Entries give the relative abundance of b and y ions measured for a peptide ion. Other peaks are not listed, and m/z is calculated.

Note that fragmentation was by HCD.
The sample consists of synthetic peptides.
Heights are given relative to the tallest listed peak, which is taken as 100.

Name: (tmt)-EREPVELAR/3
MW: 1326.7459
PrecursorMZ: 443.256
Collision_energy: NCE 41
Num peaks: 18
175.119 100 y1
246.156 19 y2
258.161 81 b2^2+
322.682 20 b3^2+
342.706 4 y6^2+
359.240 40 y3
371.208 16 b4^2+
420.742 22 b5^2+
485.264 91 b6^2+
488.283 67 y4
515.314 3 b2
541.806 10 b7^2+
577.324 6 b8^2+
587.351 31 y5
644.357 2 b3
684.404 50 y6
813.446 9 y7
969.520 8 b6

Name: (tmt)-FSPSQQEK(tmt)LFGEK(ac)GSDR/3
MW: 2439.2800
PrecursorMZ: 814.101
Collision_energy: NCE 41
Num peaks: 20
175.119 100 y1
290.146 6 y2
377.178 5 y3
377.239 62 b1
434.199 12 y4
464.271 55 b2
604.305 32 y5
648.355 10 b4
695.890 11 b8^2+
704.393 3 y10^2+
733.348 2 y6
752.432 2 b9^2+
776.414 10 b5
790.369 19 y7
904.473 4 b6
937.437 11 y8
1032.532 2 y16^2+
1033.515 17 b7
1050.521 14 y9
1133.591 4 b16^2+

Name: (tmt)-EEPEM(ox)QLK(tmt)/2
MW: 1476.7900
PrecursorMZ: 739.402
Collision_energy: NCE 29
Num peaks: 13
359.213 32 b1
376.276 28 y1
488.255 100 b2
489.360 8 y2
495.778 4 y6^2+
617.418 8 y3
714.351 21 b4
764.454 16 y4
861.386 3 b5
989.445 8 b6
990.549 63 y6
1102.529 16 b7
1119.592 13 y7

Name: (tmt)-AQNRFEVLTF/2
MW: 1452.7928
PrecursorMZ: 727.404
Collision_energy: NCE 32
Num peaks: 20
166.086 12 y1
267.134 33 y2
301.207 10 b1
380.218 1 y3
423.743 2 b5^2+
429.266 7 b2
488.264 63 b6^2+
537.798 55 b7^2+
543.309 4 b3
594.340 100 b8^2+
644.864 88 b9^2+
699.410 6 b4
846.478 1 b5
911.499 3 y7
975.521 16 b6
1025.542 6 y8
1074.589 19 b7
1153.600 14 y9
1187.673 21 b8
1288.721 3 b9

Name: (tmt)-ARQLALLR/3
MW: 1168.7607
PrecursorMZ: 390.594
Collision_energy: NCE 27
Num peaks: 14
175.119 67 y1
229.158 48 b2^2+
288.203 19 y2
293.187 14 b3^2+
349.729 10 b4^2+
385.248 43 b5^2+
401.287 48 y3
441.790 100 b6^2+
457.308 14 b2
472.324 62 y4
498.332 67 b7^2+
585.408 24 y5
713.467 14 y6
882.572 10 b6

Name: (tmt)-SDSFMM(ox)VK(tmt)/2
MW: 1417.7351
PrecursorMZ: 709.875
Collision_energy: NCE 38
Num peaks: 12
317.202 21 b1
376.276 74 y1
432.229 100 b2
475.344 38 y2
519.261 34 b3
622.380 6 y3
666.330 52 b4
753.420 6 y4
797.370 48 b5
944.406 10 b6
987.520 5 y6
1043.474 6 b7

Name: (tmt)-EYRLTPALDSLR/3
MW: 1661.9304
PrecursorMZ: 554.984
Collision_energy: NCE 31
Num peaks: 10
175.119 33 y1
339.692 11 b3^2+
359.213 11 b1
375.235 56 y3
386.222 11 y7^2+
644.859 100 b9^2+
652.870 22 y11^2+
688.375 33 b10^2+
744.917 22 b11^2+
771.436 33 y7